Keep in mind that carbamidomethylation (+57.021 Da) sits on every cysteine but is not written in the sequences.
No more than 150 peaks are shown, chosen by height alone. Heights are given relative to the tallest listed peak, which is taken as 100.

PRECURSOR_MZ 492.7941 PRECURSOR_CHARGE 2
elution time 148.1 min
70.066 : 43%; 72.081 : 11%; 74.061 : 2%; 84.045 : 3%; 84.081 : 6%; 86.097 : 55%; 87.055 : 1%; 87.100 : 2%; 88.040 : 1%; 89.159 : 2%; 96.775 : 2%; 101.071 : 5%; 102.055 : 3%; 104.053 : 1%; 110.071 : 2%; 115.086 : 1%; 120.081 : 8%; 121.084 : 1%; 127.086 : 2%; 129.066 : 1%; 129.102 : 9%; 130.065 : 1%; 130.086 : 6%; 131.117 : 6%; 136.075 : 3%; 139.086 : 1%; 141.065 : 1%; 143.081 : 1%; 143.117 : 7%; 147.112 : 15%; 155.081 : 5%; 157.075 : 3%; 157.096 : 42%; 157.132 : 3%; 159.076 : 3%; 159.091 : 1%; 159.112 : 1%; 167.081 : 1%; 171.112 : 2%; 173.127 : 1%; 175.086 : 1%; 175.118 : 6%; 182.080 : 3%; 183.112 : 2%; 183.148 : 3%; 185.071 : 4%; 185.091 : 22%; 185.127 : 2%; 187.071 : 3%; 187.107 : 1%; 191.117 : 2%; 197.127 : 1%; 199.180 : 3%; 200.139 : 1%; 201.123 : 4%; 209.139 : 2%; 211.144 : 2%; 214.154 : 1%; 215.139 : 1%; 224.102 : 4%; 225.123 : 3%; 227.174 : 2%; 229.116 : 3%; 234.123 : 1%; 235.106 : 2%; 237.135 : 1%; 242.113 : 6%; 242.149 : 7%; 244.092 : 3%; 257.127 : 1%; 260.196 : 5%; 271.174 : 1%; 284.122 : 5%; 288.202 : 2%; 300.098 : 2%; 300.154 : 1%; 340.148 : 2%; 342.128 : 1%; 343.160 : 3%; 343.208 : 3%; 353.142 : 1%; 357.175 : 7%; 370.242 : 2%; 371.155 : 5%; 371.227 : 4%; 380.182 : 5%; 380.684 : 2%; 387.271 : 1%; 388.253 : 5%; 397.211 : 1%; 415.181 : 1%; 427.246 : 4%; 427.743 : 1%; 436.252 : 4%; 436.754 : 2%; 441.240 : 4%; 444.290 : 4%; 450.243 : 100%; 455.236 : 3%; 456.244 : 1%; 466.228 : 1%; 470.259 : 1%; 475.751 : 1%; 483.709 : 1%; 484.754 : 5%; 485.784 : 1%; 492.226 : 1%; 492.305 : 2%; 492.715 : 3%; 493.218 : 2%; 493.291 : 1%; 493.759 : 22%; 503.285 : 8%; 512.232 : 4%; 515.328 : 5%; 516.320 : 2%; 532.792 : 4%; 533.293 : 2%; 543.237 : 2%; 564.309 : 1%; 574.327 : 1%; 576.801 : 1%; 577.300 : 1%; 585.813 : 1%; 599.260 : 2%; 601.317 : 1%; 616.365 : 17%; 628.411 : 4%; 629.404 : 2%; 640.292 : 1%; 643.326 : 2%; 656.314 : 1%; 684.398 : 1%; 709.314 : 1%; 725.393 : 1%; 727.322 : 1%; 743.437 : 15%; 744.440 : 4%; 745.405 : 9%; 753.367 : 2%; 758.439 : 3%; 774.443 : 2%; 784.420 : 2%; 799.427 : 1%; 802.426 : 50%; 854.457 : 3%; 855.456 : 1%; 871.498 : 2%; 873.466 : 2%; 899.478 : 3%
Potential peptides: {"LQDLAGVLR": 0.99}
Precursor mass error: -2.8 ppm; Explained intensity: 21%; Order taken from the database: none
Peak labels: 72.081 = imm V, 84.045 = imm Q-NH3, 86.097 = imm L/I, 87.100 = imm L/I iso1, 88.040 = imm D, 101.071 = imm Q, 175.118 = y1, 214.154 = a2, 225.123 = b2-NH3, 242.149 = b2, 271.174 = y2-NH3, 288.202 = y2, 300.154 = internal-DLA, 340.148 = b3-NH3, 357.175 = b3, 370.242 = y3-NH3, 387.271 = y3, 427.246 = y8-H2O++, 436.252 = y8++, 436.754 = y8++ iso1, 444.290 = y4, 470.259 = b4, 515.328 = y5, 628.411 = y6, 743.437 = y7, 744.440 = y7 iso1, 871.498 = y8

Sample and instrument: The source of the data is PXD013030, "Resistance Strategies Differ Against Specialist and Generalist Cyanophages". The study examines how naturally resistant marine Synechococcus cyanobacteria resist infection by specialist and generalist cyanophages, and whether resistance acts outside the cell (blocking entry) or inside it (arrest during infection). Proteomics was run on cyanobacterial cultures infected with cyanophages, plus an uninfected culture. Recorded for this sample: organism: Synechococcus; treatment: cyanophage infection. Peptides were produced with trypsin as the protease. The instrument was Q Exactive, and the fragmentation method was HCD.